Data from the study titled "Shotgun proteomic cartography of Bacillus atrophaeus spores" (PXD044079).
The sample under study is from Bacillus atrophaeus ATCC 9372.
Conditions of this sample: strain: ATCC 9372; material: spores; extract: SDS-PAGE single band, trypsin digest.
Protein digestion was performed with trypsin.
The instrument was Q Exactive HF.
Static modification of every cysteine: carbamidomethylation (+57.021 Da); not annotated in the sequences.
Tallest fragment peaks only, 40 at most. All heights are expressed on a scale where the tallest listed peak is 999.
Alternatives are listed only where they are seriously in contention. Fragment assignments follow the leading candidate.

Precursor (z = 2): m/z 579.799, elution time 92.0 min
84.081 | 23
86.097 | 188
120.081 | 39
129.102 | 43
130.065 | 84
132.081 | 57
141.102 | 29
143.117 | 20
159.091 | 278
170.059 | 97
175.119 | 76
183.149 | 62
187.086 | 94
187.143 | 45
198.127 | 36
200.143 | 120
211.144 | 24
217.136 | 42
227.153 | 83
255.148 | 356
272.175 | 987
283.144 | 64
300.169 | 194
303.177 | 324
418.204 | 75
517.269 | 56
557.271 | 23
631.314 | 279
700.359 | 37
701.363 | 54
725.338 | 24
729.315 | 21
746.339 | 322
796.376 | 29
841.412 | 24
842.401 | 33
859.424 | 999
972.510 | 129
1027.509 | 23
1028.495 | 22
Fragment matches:
mz,ion
175.119,y1 +R
303.177,y3 +GA
418.204,y4 +D
517.269,y5 +V
631.314,y6 +N
746.339,y7 +D
859.424,y8 +L
972.510,y9 +I
300.169,b2 +WI
729.315,y7-NH3
841.412,y8-H2O
842.401,y8-NH3
272.175,a2
86.097,imm. L/I
159.091,imm. W
Proposed sequence: WILDNVDGAR
ID confidence: 99%
Backbone bonds with an ion: 8 of 9 | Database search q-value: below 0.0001 | Source protein: Glycerol kinase (glpK, A0ABM5LU50) | Residues: 142-151 | Species: Bacillus atrophaeus | Neutral mass: 1157.583 Da | Order not shown by the fragments: G8-A9